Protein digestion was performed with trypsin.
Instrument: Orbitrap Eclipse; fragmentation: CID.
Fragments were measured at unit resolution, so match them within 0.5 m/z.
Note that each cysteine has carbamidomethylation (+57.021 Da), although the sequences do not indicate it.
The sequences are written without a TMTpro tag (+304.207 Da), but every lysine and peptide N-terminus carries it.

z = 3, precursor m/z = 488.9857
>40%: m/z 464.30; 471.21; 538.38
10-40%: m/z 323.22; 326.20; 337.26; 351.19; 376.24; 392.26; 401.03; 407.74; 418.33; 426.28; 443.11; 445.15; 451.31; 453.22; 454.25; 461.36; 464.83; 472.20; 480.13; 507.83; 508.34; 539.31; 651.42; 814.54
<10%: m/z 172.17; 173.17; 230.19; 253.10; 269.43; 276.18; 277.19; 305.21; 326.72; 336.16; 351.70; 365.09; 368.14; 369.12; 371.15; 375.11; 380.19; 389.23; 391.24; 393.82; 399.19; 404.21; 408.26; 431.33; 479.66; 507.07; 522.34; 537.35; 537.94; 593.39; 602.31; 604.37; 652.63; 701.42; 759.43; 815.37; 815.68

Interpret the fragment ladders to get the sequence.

The precursor is at m/z 488.9857, its charge is 3+, and its neutral mass is 1463.935 Da.

Stepping through the y ions from the C-terminus, beginning from water plus a proton (19.018):
y1 451.31: +432.29 = K(+304.21)
y2 538.38: +87.07 = S
y3 651.42: +113.04 = L/I
Interval from the last y ion to the full peptide (MH+): 813.52 = residues not identified by this step

We read the b series from the N-terminus, starting from a proton (1.007):
b1 418.33: +417.32 = L/I with the terminal +304.21
b2 604.37: +186.04 = W
b3 701.42: +97.05 = P
b4 814.54: +113.12 = L/I
Step from the final b ion to the whole peptide (MH+ - H2O): 632.39 = residues not identified by this step

Peptide: LWPLISK | calculated mass: 1463.936 Da. The ladders do not distinguish L from I.

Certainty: 0.99
Annotation:
* 451.31 = y(1)
* 538.38 = y(2)
* 651.42 = y(3)
* 326.20 = y(3)(2+)
* 431.33 = y(5)(2+)
* 418.33 = b(1)
* 604.37 = b(2)
* 701.42 = b(3)
* 814.54 = b(4)
* 407.74 = b(4)(2+)
* 464.30 = b(5)(2+)
* 507.83 = b(6)(2+)
* 539.31 = y(2)+i
* 815.37 = b(4)+i